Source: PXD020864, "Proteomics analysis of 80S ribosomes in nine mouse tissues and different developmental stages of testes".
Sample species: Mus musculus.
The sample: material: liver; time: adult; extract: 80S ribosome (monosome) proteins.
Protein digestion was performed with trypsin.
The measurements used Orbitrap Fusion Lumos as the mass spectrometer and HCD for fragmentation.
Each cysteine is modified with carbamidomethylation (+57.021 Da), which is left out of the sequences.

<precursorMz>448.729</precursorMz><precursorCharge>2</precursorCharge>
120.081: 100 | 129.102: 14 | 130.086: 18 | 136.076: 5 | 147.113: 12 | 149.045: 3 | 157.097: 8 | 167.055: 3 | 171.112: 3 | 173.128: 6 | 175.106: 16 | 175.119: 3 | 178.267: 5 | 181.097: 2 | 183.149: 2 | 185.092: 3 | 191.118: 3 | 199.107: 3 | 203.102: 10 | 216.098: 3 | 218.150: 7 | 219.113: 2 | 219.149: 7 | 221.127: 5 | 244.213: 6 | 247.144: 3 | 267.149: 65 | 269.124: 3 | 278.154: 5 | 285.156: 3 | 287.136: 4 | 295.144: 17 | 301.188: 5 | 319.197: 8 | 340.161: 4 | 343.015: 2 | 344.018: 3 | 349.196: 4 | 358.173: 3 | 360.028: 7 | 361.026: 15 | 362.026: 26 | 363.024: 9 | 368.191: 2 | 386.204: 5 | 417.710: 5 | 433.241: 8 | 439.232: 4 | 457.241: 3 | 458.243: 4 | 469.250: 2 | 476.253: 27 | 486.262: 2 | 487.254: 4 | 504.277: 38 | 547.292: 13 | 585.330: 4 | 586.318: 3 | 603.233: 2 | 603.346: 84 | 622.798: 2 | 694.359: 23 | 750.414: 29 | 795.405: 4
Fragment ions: y1 +K = 147.113, y2 +M = 278.154, y4 +PT = 476.253, y5 +A = 547.292, y6 +F = 694.359, y7 +T = 795.405, b2 +TT = 203.102, y1-H2O = 129.102, y1-NH3 = 130.086, y4-H2O = 458.243, b2-H2O = 185.092, a2 = 175.106, Imm-F = 120.081
Best hit: TTFAPTMK
Match confidence: high, 99%
Alternatives: nothing close
Intensity explained: 35%
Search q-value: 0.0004
Order not fixed by the main ion series: P5-T6
Apparently also in the isolation window: FFVANTAK [z=2] - y2 = 218.150, b2 = 295.144, y3 = 319.197, y4 = 433.241, y5 = 504.277, y6 = 603.346, y7 = 750.414